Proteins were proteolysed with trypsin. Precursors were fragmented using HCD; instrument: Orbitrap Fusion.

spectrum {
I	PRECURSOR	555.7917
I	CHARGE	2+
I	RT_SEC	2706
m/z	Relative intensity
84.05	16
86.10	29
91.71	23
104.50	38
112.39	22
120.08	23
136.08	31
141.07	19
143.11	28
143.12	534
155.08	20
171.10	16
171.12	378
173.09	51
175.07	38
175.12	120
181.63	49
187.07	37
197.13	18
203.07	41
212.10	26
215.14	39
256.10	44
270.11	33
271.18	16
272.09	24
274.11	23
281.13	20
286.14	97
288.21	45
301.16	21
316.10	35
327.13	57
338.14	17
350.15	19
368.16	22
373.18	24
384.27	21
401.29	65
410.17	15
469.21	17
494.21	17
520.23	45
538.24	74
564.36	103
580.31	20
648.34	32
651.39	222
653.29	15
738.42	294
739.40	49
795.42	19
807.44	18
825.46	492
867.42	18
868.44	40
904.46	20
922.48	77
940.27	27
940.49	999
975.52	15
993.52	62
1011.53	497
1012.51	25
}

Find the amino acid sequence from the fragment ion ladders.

Precursor: m/z 555.7917; charge: 2+; neutral mass: 1109.569 Da.

Start at 19.018 (water plus a proton) and follow the y series from the C-terminus:
y1 175.12: +156.10 = R
y2 288.21: +113.09 = L/I
y3 401.29: +113.08 = L/I
y4 564.36: +163.07 = Y
y5 651.39: +87.03 = S
y6 738.42: +87.03 = S
y7 825.46: +87.04 = S
y8 940.49: +115.03 = D
y9 1011.53: +71.04 = A
MH+ exceeds the last y ion by 99.05, corresponding to V

b series from the N-terminal end, starting value H+ (1.007):
b2 171.12: +170.11 = maybe A + V, or G + L/I; order not shown
b3 286.14: +115.02 = D
b4 373.18: +87.04 = S

VADSSSYLIR, calculated mass 1109.572 Da, is the peptide that was matched. Telling L from I takes more than these masses.

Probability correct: 0.99
What each peak is:
Imm-L/I	86.10
Imm-Y	136.08
a2	143.12
b2	171.12
int(SS)	175.07
y1	175.12
int(AD)	187.07
int(DS)	203.07
int(ADS-H2O)	256.10
y2-NH3	271.18
int(ADS)	274.11
b3	286.14
y2	288.21
int(SSY)	338.14
b4	373.18
y3-NH3	384.27
y3	401.29
y4	564.36
y5	651.39
y6	738.42
y7-H2O	807.44
y7	825.46
y8-H2O	922.48
y8	940.49
y9-H2O	993.52
y9	1011.53